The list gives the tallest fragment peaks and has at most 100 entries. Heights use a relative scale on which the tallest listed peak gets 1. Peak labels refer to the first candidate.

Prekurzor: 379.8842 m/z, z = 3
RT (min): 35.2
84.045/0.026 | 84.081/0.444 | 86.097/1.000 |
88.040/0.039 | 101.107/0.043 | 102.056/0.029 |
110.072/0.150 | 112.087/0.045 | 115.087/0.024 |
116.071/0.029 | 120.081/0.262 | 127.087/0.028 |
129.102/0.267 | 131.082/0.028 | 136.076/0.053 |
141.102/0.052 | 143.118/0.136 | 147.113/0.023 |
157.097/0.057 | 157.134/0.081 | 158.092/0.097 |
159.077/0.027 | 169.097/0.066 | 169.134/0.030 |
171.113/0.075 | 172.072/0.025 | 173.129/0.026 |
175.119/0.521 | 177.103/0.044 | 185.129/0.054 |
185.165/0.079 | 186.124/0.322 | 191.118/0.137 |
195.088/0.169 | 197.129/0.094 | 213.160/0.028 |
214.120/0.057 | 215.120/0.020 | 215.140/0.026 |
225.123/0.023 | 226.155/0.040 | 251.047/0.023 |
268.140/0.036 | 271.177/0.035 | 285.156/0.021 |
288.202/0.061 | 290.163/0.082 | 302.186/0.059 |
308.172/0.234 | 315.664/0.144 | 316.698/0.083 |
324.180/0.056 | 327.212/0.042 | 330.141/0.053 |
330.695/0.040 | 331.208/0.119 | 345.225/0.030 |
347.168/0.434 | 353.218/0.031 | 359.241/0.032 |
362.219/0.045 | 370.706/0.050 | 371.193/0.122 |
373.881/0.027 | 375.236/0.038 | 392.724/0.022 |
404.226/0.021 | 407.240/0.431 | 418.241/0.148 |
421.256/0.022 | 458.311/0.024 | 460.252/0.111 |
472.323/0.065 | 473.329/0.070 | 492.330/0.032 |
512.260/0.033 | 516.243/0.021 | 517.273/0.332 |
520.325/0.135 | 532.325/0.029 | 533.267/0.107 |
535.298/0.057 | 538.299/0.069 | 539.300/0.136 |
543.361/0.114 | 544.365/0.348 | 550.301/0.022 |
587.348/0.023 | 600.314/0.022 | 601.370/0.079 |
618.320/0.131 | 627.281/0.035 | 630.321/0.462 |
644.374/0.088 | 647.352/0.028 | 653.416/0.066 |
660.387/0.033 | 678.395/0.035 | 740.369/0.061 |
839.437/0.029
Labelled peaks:
imm(L/I): 86.097
imm(D): 88.040
imm(H): 110.072
imm(R-NH3): 112.087
internal TG-CO: 131.082
internal GL-CO: 143.118
y1-NH3: 158.092
internal TG: 159.077
internal GL: 171.113
y1: 175.119
internal LV-CO: 185.165
b2: 195.088
internal LT-H2O: 197.129
internal LV: 213.160
internal LT: 215.140
b3-H2O: 290.163
b6-H2O^2: 302.186
b3: 308.172
y3-NH3: 330.141
b7-H2O^2: 330.695
y3: 347.168
parent-H2O^3: 373.881
b4: 407.240
y4: 460.252
a5: 492.330
y5: 517.273
b5: 520.325
y6-H2O: 600.314
y6: 618.320
b7-H2O: 660.387
b7: 678.395
Sequences that fit:
#1 HGLVLTGLGDR (prob. 99%)
Chemical formula: C49H84N16O15
Precursor mass error: +0.5 ppm
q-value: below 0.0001
Source protein: Polysaccharide biosynthesis protein with aminopeptidase-like domain (FRAAL6242, Q0RCG0)
Residues whose order the peaks leave open: H1-G2, G9-D10

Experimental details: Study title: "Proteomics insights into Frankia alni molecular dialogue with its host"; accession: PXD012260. The sample under study is from Frankia alni ACN14a. The sample: strain: ACN14a. Cleavage enzyme: trypsin. MS instrument: Q Exactive.